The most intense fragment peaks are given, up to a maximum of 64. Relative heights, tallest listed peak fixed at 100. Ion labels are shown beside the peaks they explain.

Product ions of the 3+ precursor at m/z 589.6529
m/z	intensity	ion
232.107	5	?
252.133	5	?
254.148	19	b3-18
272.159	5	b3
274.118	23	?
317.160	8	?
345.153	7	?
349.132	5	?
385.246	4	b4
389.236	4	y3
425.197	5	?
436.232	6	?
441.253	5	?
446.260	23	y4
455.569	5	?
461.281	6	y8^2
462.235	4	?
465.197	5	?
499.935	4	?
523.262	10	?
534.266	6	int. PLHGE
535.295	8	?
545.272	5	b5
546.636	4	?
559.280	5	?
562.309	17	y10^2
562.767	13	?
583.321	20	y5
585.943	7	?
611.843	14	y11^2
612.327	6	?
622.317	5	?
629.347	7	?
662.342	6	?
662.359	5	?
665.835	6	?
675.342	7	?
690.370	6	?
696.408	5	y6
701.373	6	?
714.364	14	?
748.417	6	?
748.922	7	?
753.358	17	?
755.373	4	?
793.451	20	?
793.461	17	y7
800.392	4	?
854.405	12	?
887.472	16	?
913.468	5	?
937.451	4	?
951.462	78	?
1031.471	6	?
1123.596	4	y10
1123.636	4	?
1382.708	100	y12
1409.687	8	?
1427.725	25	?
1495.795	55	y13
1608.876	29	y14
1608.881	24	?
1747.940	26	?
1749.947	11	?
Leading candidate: GTLLC(cam)VSDKPLHGEIK (confident, 99%)
PTMs: carbamidomethylation on C5
Formula: C77H131N21O24S
Monoisotopic mass: 1765.9397 Da
Precursor mass error: -1.6 ppm
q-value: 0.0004
From protein: AMP nucleosidase (amn, A0A0H3C461)
Residues: 421-436
Measured neutral mass: 1765.937 Da
Termini: one end was not made by the enzyme
Order not shown by the fragments: G1-T2, S7-D8, E14-K16

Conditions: The material is from Caulobacter vibrioides NA1000. Sample details: strain: NA1000; material: whole cells. Protease used: trypsin. Tandem mass spectra were obtained on timsTOF Pro.